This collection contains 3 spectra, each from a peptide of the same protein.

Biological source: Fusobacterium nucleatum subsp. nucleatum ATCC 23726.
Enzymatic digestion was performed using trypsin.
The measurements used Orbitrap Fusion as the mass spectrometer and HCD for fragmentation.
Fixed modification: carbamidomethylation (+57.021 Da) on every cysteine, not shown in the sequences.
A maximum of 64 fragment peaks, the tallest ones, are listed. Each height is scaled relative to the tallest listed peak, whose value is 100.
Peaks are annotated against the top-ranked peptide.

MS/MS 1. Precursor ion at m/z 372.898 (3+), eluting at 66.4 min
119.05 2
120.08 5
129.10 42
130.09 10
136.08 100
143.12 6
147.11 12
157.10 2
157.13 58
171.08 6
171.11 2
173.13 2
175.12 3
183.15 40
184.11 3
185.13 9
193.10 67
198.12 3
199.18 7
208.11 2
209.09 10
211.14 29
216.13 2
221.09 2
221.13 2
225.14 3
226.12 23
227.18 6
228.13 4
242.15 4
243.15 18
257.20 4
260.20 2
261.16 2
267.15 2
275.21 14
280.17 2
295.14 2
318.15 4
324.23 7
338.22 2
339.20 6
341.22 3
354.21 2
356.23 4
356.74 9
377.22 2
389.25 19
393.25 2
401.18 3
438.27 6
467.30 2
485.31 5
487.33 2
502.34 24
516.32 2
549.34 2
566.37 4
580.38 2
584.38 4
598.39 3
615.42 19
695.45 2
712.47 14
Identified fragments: 147.11 = y1; 275.21 = y2; 389.25 = y3; 502.34 = y4; 615.42 = y5; 712.47 = y6; 356.74 = y6++; 438.27 = y7++; 185.13 = b2; 242.15 = b3; 129.10 = y1-H2O; 130.09 = y1-NH3; 257.20 = y2-H2O; 485.31 = y4-NH3; 598.39 = y5-NH3; 695.45 = y6-NH3; 157.13 = a2; 143.12 = int. LG-CO; 171.11 = int. LG; 183.15 = int. PL-CO; 193.10 = int. GY-CO; 199.18 = int. LL-CO; 211.14 = int. PL; 221.09 = int. GY; 227.18 = int. LL; 228.13 = int. LN; 243.15 = int. NK; 318.15 = int. GYP; 324.23 = int. PLL; 341.22 = int. LLN; 356.23 = int. LNK; 566.37 = int. PLLNK; 136.08 = Y immonium
Putative IDs:
* ALGYPLLNKK | 99%

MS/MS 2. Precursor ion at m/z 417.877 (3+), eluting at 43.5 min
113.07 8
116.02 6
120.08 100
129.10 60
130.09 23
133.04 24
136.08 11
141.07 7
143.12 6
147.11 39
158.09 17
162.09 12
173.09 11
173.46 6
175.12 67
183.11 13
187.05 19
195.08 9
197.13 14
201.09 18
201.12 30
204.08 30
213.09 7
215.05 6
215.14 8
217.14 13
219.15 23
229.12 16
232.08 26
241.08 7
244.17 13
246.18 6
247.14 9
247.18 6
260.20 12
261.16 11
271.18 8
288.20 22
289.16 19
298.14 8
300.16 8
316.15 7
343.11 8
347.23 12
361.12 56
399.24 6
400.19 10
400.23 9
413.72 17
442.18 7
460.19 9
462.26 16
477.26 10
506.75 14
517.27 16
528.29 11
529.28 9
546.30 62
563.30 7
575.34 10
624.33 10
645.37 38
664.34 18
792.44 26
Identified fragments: 147.11 = y1; 546.30 = y4; 645.37 = y5; 792.44 = y6; 232.08 = b2; 361.12 = b3; 460.19 = b4; 129.10 = y1-H2O; 130.09 = y1-NH3; 400.23 = y3-NH3; 528.29 = y4-H2O; 529.28 = y4-NH3; 343.11 = b3-H2O; 442.18 = b4-H2O; 133.04 = a1; 204.08 = a2; 173.09 = int. AE-CO; 201.09 = int. AE; 201.12 = int. EV-CO; 219.15 = int. VF-CO; 229.12 = int. EV; 247.14 = int. VF; 300.16 = int. AEV; 400.19 = int. ENR; 120.08 = F immonium
Putative IDs:
* CAEVFVENRK | 99%

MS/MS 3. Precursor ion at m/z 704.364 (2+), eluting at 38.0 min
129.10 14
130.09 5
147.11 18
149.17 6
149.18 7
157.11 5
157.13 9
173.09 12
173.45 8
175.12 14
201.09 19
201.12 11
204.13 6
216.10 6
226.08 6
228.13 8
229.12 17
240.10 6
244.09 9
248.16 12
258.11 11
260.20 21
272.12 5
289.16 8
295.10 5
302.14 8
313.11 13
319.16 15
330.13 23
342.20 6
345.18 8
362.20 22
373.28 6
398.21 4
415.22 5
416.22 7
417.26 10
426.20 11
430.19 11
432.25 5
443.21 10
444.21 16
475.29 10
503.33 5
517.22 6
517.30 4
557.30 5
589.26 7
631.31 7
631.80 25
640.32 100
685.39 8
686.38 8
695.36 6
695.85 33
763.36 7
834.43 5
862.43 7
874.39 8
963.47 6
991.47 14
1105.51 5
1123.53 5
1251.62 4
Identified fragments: 147.11 = y1; 417.26 = y3; 1251.62 = y10; 517.22 = b4; 763.36 = b6; 862.43 = b7; 991.47 = b8; 1105.51 = b9; 631.31 = b10++; 129.10 = y1-H2O; 130.09 = y1-NH3; 834.43 = a7; 963.47 = a8; 695.36 = parent-H2O++; 695.85 = parent-NH3++
Putative IDs:
* RCAEVFVENRK | 99%

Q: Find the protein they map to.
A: Glycine--tRNA ligase alpha subunit (glyQ, Q8RH45).

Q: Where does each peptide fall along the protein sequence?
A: RCAEVFVENRK (270-280), CAEVFVENRK (271-280), ALGYPLLNKK (281-290).

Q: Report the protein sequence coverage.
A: The coverage comes to 21 of 290 residues, or 7%.